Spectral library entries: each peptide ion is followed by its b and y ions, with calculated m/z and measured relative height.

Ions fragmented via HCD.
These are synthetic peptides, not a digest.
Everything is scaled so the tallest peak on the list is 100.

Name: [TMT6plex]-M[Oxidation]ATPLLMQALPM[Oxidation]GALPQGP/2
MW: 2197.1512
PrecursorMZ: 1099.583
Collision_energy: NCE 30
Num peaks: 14
173.092 3 y2
301.151 6 y3
398.203 100 y4
448.243 3 b2
511.287 12 y5
549.290 14 b3
759.427 8 b5
872.511 16 b6
883.434 21 y9
1003.552 13 b7
1131.610 9 b8
1202.647 26 b9
1315.732 59 b10
1800.962 6 b15

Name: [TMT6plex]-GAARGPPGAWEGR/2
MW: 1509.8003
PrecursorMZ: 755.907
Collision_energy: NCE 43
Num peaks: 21
175.119 71 y1
232.140 100 y2
287.192 20 b1
358.229 35 b2
429.266 26 b3
447.261 4 b8²⁺
482.780 13 b9²⁺
547.262 9 y4
575.820 10 b10²⁺
585.367 30 b4
618.299 5 y5
640.341 16 b11²⁺
642.388 6 b5
668.852 7 b12²⁺
675.321 8 y6
772.374 8 y7
869.426 25 y8
926.448 37 y9
964.553 10 b9
1279.674 7 b11
1336.696 13 b12

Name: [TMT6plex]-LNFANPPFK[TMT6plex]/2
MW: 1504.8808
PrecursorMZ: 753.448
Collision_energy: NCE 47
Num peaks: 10
343.254 75 b1
376.276 66 y1
457.297 100 b2
523.344 23 y2
604.366 55 b3
620.397 67 y3
675.403 35 b4
717.450 62 y4
789.446 25 b5
831.493 3 y5

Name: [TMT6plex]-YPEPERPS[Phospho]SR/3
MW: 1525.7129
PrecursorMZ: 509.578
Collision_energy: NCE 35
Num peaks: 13
175.119 24 y1
262.151 25 y2
263.605 1 y4²⁺
341.655 2 y5²⁺
393.234 65 b1
454.703 7 y7²⁺
490.286 4 b2
501.266 33 b6²⁺
549.793 3 b7²⁺
567.751 2 y9²⁺
619.329 100 b3
845.424 8 b5
908.399 2 y7

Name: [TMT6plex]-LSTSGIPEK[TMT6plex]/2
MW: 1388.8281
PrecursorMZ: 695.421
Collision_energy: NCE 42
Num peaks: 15
343.254 30 b1
376.276 43 y1
430.286 18 b2
505.318 7 y2
531.334 12 b3
602.371 100 y3
618.366 21 b4
675.387 69 b5
715.455 4 y4
772.477 4 y5
788.472 21 b6
859.509 5 y6
960.556 2 y7
1014.567 2 b8
1047.588 4 y8

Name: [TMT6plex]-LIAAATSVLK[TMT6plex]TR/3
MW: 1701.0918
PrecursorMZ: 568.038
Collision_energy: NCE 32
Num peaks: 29
175.119 31 y1
276.167 6 y2
317.216 4 y3²⁺
343.254 41 b1
373.758 6 y4²⁺
423.292 7 y5²⁺
456.338 23 b2
466.808 8 y6²⁺
517.332 11 y7²⁺
527.375 14 b3
552.851 13 y8²⁺
588.369 15 y9²⁺
598.413 26 b4
623.888 51 y10²⁺
633.424 8 y3
669.450 27 b5
680.430 100 y11²⁺
713.974 30 b10²⁺
746.509 19 y4
764.497 44 b11²⁺
770.497 10 b6
845.577 5 y5
857.529 13 b7
932.609 10 y6
956.598 6 b8
1033.657 10 y7
1069.682 4 b9
1175.731 5 y9
1246.768 5 y10

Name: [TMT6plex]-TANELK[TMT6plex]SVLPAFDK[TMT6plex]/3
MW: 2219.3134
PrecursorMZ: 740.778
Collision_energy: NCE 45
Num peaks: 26
331.218 29 b1
376.276 100 y1
402.255 18 b2
403.734 1 y5²⁺
491.303 24 y2
516.298 24 b3
558.345 37 b6²⁺
601.861 59 b7²⁺
638.371 25 y3
645.341 61 b4
651.395 24 b8²⁺
707.937 11 b9²⁺
709.408 18 y4
731.955 2 y9²⁺
756.464 2 b10²⁺
758.425 31 b5
791.982 1 b11²⁺
806.461 73 y5
919.545 15 y6
945.559 2 y13²⁺
1018.613 6 y7
1105.646 7 y8
1115.682 13 b6
1202.714 9 b7
1301.783 3 b8
1414.867 1 b9

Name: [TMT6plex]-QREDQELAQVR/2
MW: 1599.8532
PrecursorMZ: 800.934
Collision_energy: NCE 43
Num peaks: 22
175.119 100 y1
274.187 17 y2
358.229 28 b1
402.246 11 y3
443.733 14 b5²⁺
473.283 12 y4
508.254 71 b6²⁺
514.330 13 b2
564.796 47 b7²⁺
586.367 35 y5
600.315 30 b8²⁺
622.323 5 y10²⁺
643.372 8 b3
664.344 34 b9²⁺
715.410 7 y6
758.399 58 b4
843.468 61 y7
958.495 10 y8
1015.501 19 b6
1087.538 11 y9
1128.585 5 b7
1199.622 18 b8

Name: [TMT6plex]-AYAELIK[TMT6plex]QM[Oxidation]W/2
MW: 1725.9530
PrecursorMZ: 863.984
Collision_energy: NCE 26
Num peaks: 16
301.207 40 b1
464.271 30 b2
535.308 20 b3
624.392 40 b7²⁺
664.350 50 b4
688.421 70 b8²⁺
761.939 100 b9²⁺
777.434 40 b5
837.449 40 y4
890.518 50 b6
950.533 30 y5
1063.617 30 y6
1192.660 10 y7
1247.776 20 b7
1263.697 20 y8
1426.760 20 y9

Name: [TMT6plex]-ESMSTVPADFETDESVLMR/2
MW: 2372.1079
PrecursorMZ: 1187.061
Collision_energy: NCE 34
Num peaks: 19
175.119 20 y1
359.213 29 b1
446.245 16 b2
577.285 21 b3
605.344 22 y5
664.317 21 b4
734.387 54 y6
765.365 64 b5
849.413 7 y7
864.433 100 b6
950.461 13 y8
1032.523 6 b8
1147.550 33 b9
1226.572 43 y10
1341.599 6 y11
1423.661 5 b11
1509.689 93 y13
1639.736 7 b13
1709.805 5 y15

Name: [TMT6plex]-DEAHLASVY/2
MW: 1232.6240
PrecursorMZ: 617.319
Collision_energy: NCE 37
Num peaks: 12
182.081 2 y1
281.150 2 y2
341.672 100 b4²⁺
345.197 3 b1
398.214 24 b5²⁺
433.732 15 b6²⁺
474.240 11 b2
477.248 7 b7²⁺
545.277 50 b3
682.336 30 b4
795.420 3 b5
866.457 1 b6

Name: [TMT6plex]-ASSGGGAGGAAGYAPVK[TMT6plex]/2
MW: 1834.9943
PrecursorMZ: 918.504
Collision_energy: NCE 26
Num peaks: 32
301.207 16 b1
376.276 45 y1
388.239 10 b2
475.271 10 b3
475.344 2 y2
532.293 6 b4
572.397 100 y3
589.314 7 b5
643.434 33 y4
646.336 9 b6
717.373 20 b7
768.404 5 y16²⁺
774.394 9 b8
806.497 8 y5
831.416 9 b9
863.519 24 y6
902.453 19 b10
934.556 17 y7
973.490 24 b11
1005.593 6 y8
1030.511 11 b12
1062.615 7 y9
1119.636 16 y10
1190.673 6 y11
1193.575 32 b13
1247.695 6 y12
1264.612 67 b14
1304.716 5 y13
1361.737 9 y14
1448.770 6 y15
1460.733 20 b16
1535.802 11 y16